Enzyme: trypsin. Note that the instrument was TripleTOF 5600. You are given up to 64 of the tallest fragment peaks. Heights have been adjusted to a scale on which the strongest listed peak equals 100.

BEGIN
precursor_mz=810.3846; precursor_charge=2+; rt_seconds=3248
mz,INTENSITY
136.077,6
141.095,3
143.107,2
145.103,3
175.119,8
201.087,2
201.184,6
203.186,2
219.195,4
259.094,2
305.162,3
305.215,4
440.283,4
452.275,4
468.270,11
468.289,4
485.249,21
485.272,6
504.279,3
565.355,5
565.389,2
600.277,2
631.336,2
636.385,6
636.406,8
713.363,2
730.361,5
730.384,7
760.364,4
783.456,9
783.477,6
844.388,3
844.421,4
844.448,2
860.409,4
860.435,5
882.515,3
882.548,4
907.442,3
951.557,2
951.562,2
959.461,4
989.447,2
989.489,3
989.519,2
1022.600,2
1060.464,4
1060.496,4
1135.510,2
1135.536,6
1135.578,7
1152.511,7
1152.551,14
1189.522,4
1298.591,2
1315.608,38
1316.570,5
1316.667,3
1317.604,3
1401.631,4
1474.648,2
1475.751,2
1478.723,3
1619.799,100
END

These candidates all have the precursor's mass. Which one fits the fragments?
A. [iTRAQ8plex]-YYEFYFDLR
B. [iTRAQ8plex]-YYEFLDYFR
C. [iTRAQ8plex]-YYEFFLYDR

Option B. Matched fragment ions of the b and y series: 9 for A, 13 for B and 9 for C.

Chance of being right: 99%
Peak identities:
1619.799	precursor
485.249	y3
1152.551	y8
468.270	b1
175.119	y1
1135.578	b6
136.077	Imm-Y
860.435	y6
440.283	a1
760.364	b3
305.215	cleaved tag
305.162	y2-NH3
989.489	y7
907.442	b4
631.336	b2
1135.510	y8-NH3
600.277	y4
713.363	y5
1298.591	b7
Likely co-fragmented peptide: [iTRAQ8plex]-FIAFVSAEAETDNPESELR/3 at m/z 810.39, with y4 504.279, b3 636.406, b4 783.477, y7 844.421, b5 882.548, y9 1060.496, y10 1189.522